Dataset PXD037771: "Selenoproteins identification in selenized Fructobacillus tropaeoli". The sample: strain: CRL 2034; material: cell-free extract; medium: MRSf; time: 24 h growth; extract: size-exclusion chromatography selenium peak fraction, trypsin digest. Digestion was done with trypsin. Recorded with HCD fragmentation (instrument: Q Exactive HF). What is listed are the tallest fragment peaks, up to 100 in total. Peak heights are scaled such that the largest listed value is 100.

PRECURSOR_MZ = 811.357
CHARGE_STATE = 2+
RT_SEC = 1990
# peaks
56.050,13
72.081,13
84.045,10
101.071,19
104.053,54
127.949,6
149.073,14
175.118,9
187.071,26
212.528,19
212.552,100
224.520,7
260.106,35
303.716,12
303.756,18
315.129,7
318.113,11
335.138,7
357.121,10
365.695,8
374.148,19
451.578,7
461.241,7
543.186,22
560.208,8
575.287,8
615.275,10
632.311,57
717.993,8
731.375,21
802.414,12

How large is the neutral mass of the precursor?
Applying (m/z − 1.00728) × 2 yields 1620.699 Da.

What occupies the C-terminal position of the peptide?
Arginine (R).

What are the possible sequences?
1. GEMQNMEAVGNGQTR 0.99

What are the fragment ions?
imm V 72.081
imm E-H2O 84.045
imm Q 101.071
imm M 104.053
y1 175.118
b2 187.071
internal MQ 260.106
b3 318.113
internal MQN 374.148
y4 461.241
b5-NH3 543.186
b5 560.208
y5 575.287
y6-NH3 615.275
y6 632.311
y7 731.375
y8 802.414